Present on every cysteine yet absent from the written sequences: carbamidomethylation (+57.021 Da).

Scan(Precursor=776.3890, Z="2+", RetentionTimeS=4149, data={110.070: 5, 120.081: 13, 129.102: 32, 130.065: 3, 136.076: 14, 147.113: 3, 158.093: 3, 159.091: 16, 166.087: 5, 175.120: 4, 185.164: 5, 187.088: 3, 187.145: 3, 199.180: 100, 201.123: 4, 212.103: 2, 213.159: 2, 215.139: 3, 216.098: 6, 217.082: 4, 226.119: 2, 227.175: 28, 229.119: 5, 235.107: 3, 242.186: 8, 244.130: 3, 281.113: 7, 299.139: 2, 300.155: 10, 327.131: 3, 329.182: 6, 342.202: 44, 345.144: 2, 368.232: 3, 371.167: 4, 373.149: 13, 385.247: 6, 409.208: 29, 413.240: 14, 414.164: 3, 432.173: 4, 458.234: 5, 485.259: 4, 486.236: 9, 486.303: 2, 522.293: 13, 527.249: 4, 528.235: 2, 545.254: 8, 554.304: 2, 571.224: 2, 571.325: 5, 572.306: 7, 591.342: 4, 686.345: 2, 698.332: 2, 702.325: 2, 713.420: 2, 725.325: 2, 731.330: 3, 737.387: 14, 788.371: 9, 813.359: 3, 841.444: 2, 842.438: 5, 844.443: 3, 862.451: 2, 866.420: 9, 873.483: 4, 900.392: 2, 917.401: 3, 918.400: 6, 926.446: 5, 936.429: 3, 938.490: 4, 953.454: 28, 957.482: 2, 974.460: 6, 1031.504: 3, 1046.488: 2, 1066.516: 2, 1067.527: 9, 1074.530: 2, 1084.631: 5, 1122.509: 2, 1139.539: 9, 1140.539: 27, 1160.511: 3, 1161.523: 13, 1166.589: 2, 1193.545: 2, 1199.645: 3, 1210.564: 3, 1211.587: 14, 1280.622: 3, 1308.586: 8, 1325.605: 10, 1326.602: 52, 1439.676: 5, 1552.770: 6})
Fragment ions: 166.087 = y1 +F, 281.113 = y2 +D, 409.208 = y3 +K, 522.293 = y4 +L, 737.387 = y6 +SQ, 866.420 = y7 +E, 953.454 = y8 +S, 1139.539 = y9 +W, 1210.564 = y10 +A, 1325.605 = y11 +D, 227.175 = b2 +LI, 342.202 = b3 +D, 413.240 = b4 +A, 686.345 = b6 +WS, 936.429 = y8-NH3, 1122.509 = y9-NH3, 1193.545 = y10-NH3, 1308.586 = y11-NH3, 199.180 = a2, 385.247 = a4, 201.123 = internal-ID-CO, 216.098 = internal-SQ, 217.082 = internal-SE, 229.119 = internal-ID, 242.186 = internal-LK, 244.130 = internal-KD, 300.155 = internal-IDA, 329.182 = internal-SQL, 373.149 = internal-DAW, 432.173 = internal-SESQ, 486.236 = internal-IDAW, 120.081 = F immonium, 159.091 = W immonium
Call: LIDAWSESQLKDF (prob. 99%)
Mods: none; Elemental formula: C71H106N16O23; Theoretical neutral mass: 1550.7617 Da; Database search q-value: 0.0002; Source protein: MSC1 protein (SMACR_07332, A0A8S8ZCX6); Taxon: Sordaria macrospora; Order taken from the database: S8-Q9

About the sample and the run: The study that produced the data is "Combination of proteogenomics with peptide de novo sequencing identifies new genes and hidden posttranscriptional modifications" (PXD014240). The sample originates from Sordaria macrospora. Conditions of this sample: strain: R19027 (wild type); genotype: wild type; genome: PRJNA391581; material: mycelium; time: 7 days; medium: BMM liquid medium; method: trypsin digestion, pH 8. Digestion was done with trypsin.